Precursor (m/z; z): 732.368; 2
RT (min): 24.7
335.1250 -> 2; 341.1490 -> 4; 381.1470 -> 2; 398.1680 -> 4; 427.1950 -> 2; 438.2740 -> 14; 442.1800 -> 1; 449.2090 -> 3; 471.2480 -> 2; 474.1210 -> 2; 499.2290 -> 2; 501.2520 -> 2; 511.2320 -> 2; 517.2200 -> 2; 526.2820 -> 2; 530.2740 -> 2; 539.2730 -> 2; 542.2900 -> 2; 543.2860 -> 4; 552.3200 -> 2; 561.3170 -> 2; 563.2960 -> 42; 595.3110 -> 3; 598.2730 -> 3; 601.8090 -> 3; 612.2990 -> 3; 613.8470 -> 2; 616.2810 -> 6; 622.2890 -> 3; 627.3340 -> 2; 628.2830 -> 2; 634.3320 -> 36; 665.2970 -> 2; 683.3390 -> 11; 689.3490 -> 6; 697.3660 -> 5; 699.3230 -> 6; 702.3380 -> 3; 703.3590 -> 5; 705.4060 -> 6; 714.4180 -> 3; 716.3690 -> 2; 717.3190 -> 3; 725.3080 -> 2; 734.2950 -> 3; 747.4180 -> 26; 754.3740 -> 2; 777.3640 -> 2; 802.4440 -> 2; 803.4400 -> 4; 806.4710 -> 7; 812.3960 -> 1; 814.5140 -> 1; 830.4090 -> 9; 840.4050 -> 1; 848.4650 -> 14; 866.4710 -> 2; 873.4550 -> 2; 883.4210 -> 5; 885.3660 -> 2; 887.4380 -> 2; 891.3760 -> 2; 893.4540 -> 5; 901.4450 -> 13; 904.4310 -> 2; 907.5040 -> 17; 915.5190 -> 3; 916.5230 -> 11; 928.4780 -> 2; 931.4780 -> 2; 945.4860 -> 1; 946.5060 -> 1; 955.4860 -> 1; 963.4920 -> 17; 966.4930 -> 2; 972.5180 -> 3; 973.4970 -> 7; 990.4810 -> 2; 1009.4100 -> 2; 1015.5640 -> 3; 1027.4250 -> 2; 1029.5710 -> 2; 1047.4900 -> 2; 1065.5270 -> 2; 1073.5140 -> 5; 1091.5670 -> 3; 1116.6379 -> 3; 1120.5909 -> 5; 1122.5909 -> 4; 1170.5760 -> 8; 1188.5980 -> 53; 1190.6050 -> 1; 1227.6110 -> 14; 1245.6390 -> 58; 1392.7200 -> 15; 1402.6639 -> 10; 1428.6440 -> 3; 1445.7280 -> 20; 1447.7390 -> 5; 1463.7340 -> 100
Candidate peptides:
* AFGPQDTLAPYQR (99%)
Mods: none
Chemical formula: C66H98N18O20
Calculated mass: 1462.7205 Da
Explained intensity: 60%
Bonds covered: 8 of 12
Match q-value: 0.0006
Protein: PLANT CADMIUM RESISTANCE 3 protein (AM587_10014903, W2JK00)
Cleavage: one end was not made by the enzyme
Stretches of unproven order: A1-F2, P10-R13
Assignments:
1463.7340 → p+
1245.6390 → y11+
1188.5980 → y10+
563.2960 → y4+
634.3320 → y5+
747.4180 → y6+
963.4920 → y8+
848.4650 → y7+
1227.6110 → y11-H2O+
901.4450 → b9+
830.4090 → b8+
616.2810 → b6+
699.3230 → b7-H2O+
883.4210 → b9-H2O+
398.1680 → internal GPQD
341.1490 → internal PQD
1091.5670 → y9+
717.3190 → b7+
598.2730 → b6-H2O+
449.2090 → y3-NH3+
873.4550 → a9+
501.2520 → b5+
945.4860 → y8-H2O+
812.3960 → b8-H2O+

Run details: The origin of the sample is Phytophthora nicotianae. The protein sample was treated with trypsin for digestion. The instrument was timsTOF Pro.